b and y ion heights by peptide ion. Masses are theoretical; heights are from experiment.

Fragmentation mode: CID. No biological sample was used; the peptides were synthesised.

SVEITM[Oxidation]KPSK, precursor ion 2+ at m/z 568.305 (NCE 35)
187.108;19 (b2)
234.145;3 (y2)
316.150;33 (b3)
331.198;20 (y3)
354.191;2 (y6(2+))
410.733;12 (y7(2+))
429.234;7 (b4)
459.293;12 (y4)
475.255;100 (y8(2+))
524.789;12 (y9(2+))
530.282;8 (b5)
606.328;18 (y5)
677.317;3 (b6)
707.376;77 (y6)
805.412;5 (b7)
820.460;49 (y7)
902.465;1 (b8)
949.502;55 (y8)
989.497;4 (b9)

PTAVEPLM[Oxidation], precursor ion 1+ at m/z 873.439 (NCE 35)
270.145;2 (b3)
279.137;10 (y2)
369.213;5 (b4)
376.190;100 (y3)
498.256;47 (b5)
505.233;17 (y4)
595.309;6 (b6)
604.301;5 (y5)
675.338;5 (y6)
708.393;41 (b7)
776.386;2 (y7)

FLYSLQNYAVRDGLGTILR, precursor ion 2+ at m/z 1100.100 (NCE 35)
401.287;1 (y3)
424.223;2 (b3)
559.356;3 (y5)
585.851;1 (y11(2+))
667.383;3 (y12(2+))
672.440;1 (y6)
724.404;2 (y13(2+))
729.462;94 (y7)
752.398;2 (b6)
788.434;2 (y14(2+))
844.489;12 (y8)
849.436;1 (b15(2+))
866.441;2 (b7)
888.492;3 (y16(2+))
970.023;4 (y17(2+))
1000.590;1 (y9)
1026.565;2 (y18(2+))
1029.504;2 (b8)
1199.609;1 (b10)
1355.711;8 (b11)
1470.738;100 (b12)
1527.759;2 (b13)
1640.843;3 (b14)
1697.865;2 (b15)
1798.912;2 (b16)
1911.996;2 (b17)

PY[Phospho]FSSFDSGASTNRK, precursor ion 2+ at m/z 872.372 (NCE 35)
303.214;1 (y2)
341.090;11 (b2)
417.257;2 (y3)
468.231;1 (y9(2+))
488.158;8 (b3)
518.305;3 (y4)
541.765;1 (y10(2+))
575.190;6 (b4)
585.281;2 (y11(2+))
605.337;8 (y5)
628.797;3 (y12(2+))
662.222;5 (b5)
676.374;2 (y6)
702.331;7 (y13(2+))
733.395;8 (y7)
799.320;10 (b14(2+))
809.291;12 (b6)
820.427;52 (y8)
823.846;100 (y14(2+))
924.318;34 (b7)
935.454;16 (y9)
1011.350;2 (b8)
1082.522;14 (y10)
1139.408;3 (b10)
1169.555;12 (y11)
1226.440;2 (b11)
1256.587;12 (y12)
1403.655;11 (y13)
1441.531;2 (b13)
1597.632;1 (b14)

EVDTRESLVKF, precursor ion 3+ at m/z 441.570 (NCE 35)
166.086;11 (y1)
197.128;1 (y3(2+))
229.118;3 (b2)
253.670;7 (y4(2+))
294.181;13 (y2)
297.186;10 (y5(2+))
344.145;1 (b3)
361.708;4 (y6(2+))
365.672;7 (b6(2+))
393.250;64 (y3)
409.188;4 (b7(2+))
490.282;39 (y8(2+))
506.334;44 (y4)
547.796;100 (y9(2+))
579.312;11 (b10(2+))
593.366;30 (y5)
722.408;5 (y6)

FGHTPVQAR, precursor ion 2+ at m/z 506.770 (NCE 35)
175.119;1 (y1)
237.145;1 (y4(2+))
246.156;1 (y2)
342.156;20 (b3)
374.215;5 (y3)
404.725;87 (y7(2+))
433.236;8 (y8(2+))
443.204;45 (b4)
473.283;2 (y4)
570.336;100 (y5)
671.383;43 (y6)
865.464;1 (y8)

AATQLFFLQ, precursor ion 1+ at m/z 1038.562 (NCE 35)
372.188;1 (b4)
485.272;3 (b5)
554.297;7 (y4)
632.340;18 (b6)
667.381;5 (y5)
779.409;45 (b7)
795.440;3 (y6)
892.493;100 (b8)
896.488;5 (y7)

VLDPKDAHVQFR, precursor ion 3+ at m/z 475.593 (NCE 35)
213.160;7 (b2)
328.187;7 (b3)
343.690;1 (y5(2+))
379.209;77 (y6(2+))
425.239;3 (b4)
438.732;7 (b8(2+))
450.246;7 (y3)
488.267;1 (b9(2+))
500.770;3 (y8(2+))
549.314;100 (y4)
606.810;55 (y10(2+))
663.352;14 (y11(2+))
668.361;33 (b6)
872.437;2 (y7)

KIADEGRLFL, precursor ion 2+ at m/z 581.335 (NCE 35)
242.186;5 (b2)
279.170;3 (y2)
313.223;3 (b3)
385.711;2 (b7(2+))
428.250;28 (b4)
442.253;5 (b8(2+))
515.788;95 (b9(2+))
517.287;3 (y9(2+))
548.355;2 (y4)
557.293;6 (b5)
605.377;19 (y5)
734.420;56 (y6)
770.416;4 (b7)
849.446;24 (y7)
883.500;4 (b8)
920.484;100 (y8)
1030.568;2 (b9)
1033.568;51 (y9)

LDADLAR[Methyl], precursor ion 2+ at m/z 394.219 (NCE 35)
189.135;5 (y1)
229.118;53 (b2)
260.172;14 (y2)
280.164;2 (y5(2+))
300.155;10 (b3)
337.677;4 (y6(2+))
373.256;20 (y3)
415.182;7 (b4)
488.283;19 (y4)
528.266;5 (b5)
559.320;100 (y5)
599.304;2 (b6)
674.347;18 (y6)

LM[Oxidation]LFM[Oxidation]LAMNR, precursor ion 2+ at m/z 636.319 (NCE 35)
261.127;20 (b2)
289.162;13 (y2)
374.211;17 (b3)
376.183;2 (y6(2+))
420.202;32 (y3)
491.239;30 (y4)
506.259;6 (y8(2+))
521.279;10 (b4)
579.777;24 (y9(2+))
604.324;100 (y5)
668.315;7 (b5)
751.359;30 (y6)
781.399;12 (b6)
852.436;16 (b7)
898.427;43 (y7)
983.476;14 (b8)
1011.511;88 (y8)
1097.519;7 (b9)
1158.547;1 (y9)

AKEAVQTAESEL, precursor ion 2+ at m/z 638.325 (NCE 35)
200.139;3 (b2)
261.145;4 (y2)
329.182;4 (b3)
348.177;20 (y3)
364.701;1 (b7(2+))
400.219;10 (b4)
464.740;7 (b9(2+))
477.219;16 (y4)
499.287;83 (b5)
508.256;11 (b10(2+))
548.256;22 (y5)
572.778;100 (b11(2+))
602.806;7 (y11(2+))
627.346;37 (b6)
649.304;21 (y6)
728.394;26 (b7)
777.362;73 (y7)
799.431;43 (b8)
876.431;16 (y8)
928.473;58 (b9)
947.468;3 (y9)
1015.505;23 (b10)
1076.511;10 (y10)
1144.548;11 (b11)

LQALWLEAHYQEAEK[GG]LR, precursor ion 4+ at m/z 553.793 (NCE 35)
242.150;12 (b2)
288.203;4 (y2)
313.187;4 (b3)
330.195;1 (y4(2+))
365.714;5 (y5(2+))
426.271;2 (b4)
453.565;3 (y10(3+))
496.579;3 (y11(3+))
530.341;7 (y3)
531.790;4 (b9(2+))
534.274;4 (y12(3+))
575.796;1 (y8(2+))
596.301;27 (y13(3+))
612.350;2 (b5)
613.322;2 (b10(2+))
633.995;14 (y14(3+))
642.323;2 (b15(3+))
644.326;3 (y9(2+))
657.674;100 (y15(3+))
659.383;11 (y4)
677.351;4 (b11(2+))
679.844;6 (y10(2+))
700.360;10 (y16(3+))
725.434;1 (b6)
730.421;5 (y5)
741.872;5 (b12(2+))
744.365;7 (y11(2+))
777.391;1 (b13(2+))
800.908;12 (y12(2+))
841.912;2 (b14(2+))
859.463;1 (y6)
893.947;8 (y13(2+))